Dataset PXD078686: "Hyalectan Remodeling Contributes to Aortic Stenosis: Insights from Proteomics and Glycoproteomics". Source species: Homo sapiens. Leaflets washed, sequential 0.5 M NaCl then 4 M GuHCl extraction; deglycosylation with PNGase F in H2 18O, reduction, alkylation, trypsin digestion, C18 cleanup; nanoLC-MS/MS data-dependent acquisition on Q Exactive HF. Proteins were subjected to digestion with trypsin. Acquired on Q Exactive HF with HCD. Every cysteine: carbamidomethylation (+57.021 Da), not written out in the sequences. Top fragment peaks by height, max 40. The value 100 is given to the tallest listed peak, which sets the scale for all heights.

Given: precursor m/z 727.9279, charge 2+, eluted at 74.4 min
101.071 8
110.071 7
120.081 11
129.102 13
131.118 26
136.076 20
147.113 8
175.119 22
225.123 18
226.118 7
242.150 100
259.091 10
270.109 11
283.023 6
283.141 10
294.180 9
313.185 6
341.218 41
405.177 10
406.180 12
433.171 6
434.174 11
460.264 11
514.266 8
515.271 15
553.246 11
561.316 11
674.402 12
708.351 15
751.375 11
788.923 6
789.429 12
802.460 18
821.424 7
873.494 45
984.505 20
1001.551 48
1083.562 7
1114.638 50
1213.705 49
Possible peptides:
1. LQVLQAQLTWVR	0.99
Modified residues: none
Chemical formula: C67H111N19O17
Calculated monoisotopic mass: 1453.8405 Da
Bonds covered: 9 of 11
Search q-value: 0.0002
Source protein: Macrophage receptor MARCO (MARCO, Q9UEW3)
Residues: 113-124
Species: Homo sapiens
Order not shown by the fragments: L1-Q2, W10-V11
Ion assignments:
b2 242.15
y9 1114.64
y10 1213.71
y8 1001.55
y7 873.49
b3 341.22
y1 175.12
y6 802.46
b2-NH3 225.12
y5 674.40
y3 460.26
y4 561.32
imm. Q 101.07
int(LQA) 313.19